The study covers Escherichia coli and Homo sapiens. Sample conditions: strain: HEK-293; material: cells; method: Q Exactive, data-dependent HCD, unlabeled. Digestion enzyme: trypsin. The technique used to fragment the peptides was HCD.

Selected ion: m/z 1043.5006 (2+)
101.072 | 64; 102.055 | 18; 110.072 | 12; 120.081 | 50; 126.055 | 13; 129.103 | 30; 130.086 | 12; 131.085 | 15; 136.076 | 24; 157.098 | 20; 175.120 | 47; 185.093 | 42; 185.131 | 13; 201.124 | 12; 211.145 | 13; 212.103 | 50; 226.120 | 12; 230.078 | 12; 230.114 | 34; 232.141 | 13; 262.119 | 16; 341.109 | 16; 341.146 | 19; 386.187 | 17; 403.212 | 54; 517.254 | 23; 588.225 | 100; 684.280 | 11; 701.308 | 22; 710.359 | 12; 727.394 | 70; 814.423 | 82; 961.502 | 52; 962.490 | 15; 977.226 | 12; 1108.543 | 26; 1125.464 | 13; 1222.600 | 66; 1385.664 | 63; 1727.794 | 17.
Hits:
1. [+57.0215]-ATENDIYNFFSPLNPMR: 70%
Precursor neutral mass: 2084.987 Da
Fragment annotation:
  101.07 a1
  102.06 Imm-E
  120.08 Imm-F
  136.08 Imm-Y
  157.10 internal-SP-CO
  175.12 y1
  185.09 internal-SP
  211.15 internal-PL
  212.10 b2-H2O
  230.08 internal-ND
  230.11 b2
  262.12 internal-NF
  341.15 b3-H2O
  386.19 y3-NH3
  403.21 y3
  517.25 y4
  588.23 b5
  684.28 b6-NH3
  701.31 b6
  710.36 y6-NH3
  727.39 y6
  814.42 y7
  1222.60 y10
  1385.66 y11